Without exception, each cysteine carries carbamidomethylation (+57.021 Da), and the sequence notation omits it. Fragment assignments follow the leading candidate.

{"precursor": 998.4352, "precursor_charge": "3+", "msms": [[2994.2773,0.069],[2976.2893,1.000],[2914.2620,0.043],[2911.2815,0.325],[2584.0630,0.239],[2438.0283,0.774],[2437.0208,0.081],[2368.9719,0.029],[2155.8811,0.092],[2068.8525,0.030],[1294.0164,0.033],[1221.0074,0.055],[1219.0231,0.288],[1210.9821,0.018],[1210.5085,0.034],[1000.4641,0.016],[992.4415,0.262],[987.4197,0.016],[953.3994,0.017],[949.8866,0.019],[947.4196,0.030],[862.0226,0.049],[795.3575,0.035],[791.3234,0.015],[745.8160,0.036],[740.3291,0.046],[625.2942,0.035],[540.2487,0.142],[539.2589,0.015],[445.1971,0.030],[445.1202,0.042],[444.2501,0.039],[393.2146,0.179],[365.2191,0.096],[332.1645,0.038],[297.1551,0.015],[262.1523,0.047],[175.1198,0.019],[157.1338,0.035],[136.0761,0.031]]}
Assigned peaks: no assignments
Match: unidentified

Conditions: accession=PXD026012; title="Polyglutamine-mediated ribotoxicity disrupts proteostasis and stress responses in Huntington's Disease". The study covers Homo sapiens and Mus musculus. Conditions of this sample: method: HCD, Orbitrap MS/MS peak list (MaxQuant). Protease used: trypsin. Fragment peaks have been charge-reduced to 1+ wherever their charge could be determined.